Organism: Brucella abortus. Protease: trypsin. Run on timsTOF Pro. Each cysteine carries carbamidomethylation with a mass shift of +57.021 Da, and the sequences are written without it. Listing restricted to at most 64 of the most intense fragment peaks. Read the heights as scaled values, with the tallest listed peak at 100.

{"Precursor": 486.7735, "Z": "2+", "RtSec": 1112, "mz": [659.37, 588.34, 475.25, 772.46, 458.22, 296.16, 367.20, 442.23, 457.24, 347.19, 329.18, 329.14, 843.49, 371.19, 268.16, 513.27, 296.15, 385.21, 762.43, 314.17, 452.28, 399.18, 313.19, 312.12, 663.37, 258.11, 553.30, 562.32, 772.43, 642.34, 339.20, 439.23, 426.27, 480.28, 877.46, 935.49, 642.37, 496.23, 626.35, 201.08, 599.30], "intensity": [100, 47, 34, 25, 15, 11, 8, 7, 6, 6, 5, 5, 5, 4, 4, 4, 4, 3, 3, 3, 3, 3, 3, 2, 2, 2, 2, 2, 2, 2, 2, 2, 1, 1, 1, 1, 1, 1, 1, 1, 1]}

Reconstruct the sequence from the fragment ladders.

Precursor record: m/z 486.7735 | charge 2+ | neutral mass 971.532 Da.

Starting from water plus a proton (19.018), the y series reads from the C-terminus:
y(n) 347.19: +328.17 = a gap of unknown composition
y(n) 475.25: +128.06 = Q
y(n) 588.34: +113.09 = L/I
y(n) 659.37: +71.03 = A
y(n) 772.46: +113.09 = L/I
y(n) 843.49: +71.03 = A
Remaining mass between the last y ion and MH+: 129.05 = E

Take a proton (1.007) as the start and read the b series from the N-terminus:
b2 201.08: +200.07 = tentatively A + E, order unknown
b3 314.17: +113.09 = L/I
b4 385.21: +71.04 = A
b6 626.35: +241.14 = tentatively L/I + Q, order unknown
From the last b ion up to MH+ less water: 328.18 = a gap of unknown composition

These singly charged ions give only part of the sequence: EALALQ(328.17 Da). Read L as L or I.

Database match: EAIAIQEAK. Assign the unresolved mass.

EAK accounts for the 328.17 gap (calc. 328.175).
Calculated mass 971.529 Da; observed 971.532 Da.

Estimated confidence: 99%
Labelled peaks: [(201.08, "b2"), (258.11, "internal-QE"), (296.16, "b3-H2O"), (313.19, "internal-AIQ"), (314.17, "b3"), (329.14, "internal-QEA"), (329.18, "y3-H2O"), (347.19, "y3"), (367.20, "b4-H2O"), (371.19, "internal-IQE"), (385.21, "b4"), (426.27, "internal-IAIQ"), (442.23, "internal-AIQE"), (457.24, "y4-H2O"), (458.22, "y4-NH3"), (475.25, "y4"), (480.28, "b5-H2O"), (588.34, "y5"), (626.35, "b6"), (642.34, "y6-NH3"), (659.37, "y6"), (772.46, "y7"), (843.49, "y8")]